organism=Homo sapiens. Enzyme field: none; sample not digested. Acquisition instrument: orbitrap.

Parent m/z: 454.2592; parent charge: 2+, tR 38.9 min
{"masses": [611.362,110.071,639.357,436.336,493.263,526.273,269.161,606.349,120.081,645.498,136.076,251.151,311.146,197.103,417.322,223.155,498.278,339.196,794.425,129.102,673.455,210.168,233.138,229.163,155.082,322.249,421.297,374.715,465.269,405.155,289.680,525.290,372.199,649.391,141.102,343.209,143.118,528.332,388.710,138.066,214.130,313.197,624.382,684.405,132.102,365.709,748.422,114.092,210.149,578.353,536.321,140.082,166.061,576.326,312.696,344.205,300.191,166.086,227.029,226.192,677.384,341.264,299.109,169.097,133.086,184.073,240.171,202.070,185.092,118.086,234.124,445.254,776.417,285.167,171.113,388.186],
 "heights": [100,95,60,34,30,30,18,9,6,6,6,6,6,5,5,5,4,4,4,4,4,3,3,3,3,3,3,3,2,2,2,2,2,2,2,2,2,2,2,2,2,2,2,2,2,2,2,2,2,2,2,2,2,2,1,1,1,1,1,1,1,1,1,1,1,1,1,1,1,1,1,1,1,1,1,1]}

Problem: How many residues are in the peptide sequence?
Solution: Number of residues: 9.

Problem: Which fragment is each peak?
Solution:
a7: 611.362
imm(H): 110.071
b7: 639.357
b6: 526.273
y2: 269.161
y2-18: 251.151
b2-17: 197.103
a6: 498.278
PG internal: 155.082
b4: 372.199
GL-28 internal: 143.118
b8^2: 388.710
b2: 214.130
y1: 132.102
a8: 748.422
y1-18: 114.092
y5: 536.321
a4: 344.205
SP internal: 185.092
precursor-18^2: 445.254
b8: 776.417
b3: 285.167
GL internal: 171.113

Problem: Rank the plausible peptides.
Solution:
* GRASPGLHL - high

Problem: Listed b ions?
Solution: b2, b3, b4, b6, b7 and b8.